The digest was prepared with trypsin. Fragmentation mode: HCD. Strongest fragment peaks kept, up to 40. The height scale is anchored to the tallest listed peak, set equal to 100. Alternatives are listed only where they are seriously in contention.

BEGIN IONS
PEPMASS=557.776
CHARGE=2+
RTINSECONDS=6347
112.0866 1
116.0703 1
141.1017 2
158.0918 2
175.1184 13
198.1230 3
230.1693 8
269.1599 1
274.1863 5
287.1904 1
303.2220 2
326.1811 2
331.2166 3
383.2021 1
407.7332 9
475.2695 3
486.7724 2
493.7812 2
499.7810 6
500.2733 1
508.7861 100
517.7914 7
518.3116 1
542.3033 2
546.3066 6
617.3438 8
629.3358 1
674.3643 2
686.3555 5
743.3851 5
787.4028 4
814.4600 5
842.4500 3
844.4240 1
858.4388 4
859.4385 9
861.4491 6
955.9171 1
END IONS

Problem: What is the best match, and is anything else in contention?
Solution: [TMT6plex]-TGSAAGS[Phospho]VR
Chance of being right: 0.99
Next best: none in contention

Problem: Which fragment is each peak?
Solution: [(112.0866, "imm. R-17"), (158.0918, "y1-17"), (175.1184, "y1"), (230.1693, "cleaved tag"), (274.1863, "y2"), (303.2220, "a1"), (331.2166, "b1"), (475.2695, "b3"), (508.7861, "precursor-98(2+)"), (518.3116, "a4"), (542.3033, "y6-98"), (546.3066, "b4"), (617.3438, "b5"), (629.3358, "y7-98"), (674.3643, "b6"), (686.3555, "y8-98"), (743.3851, "b7-98"), (842.4500, "b8-98")]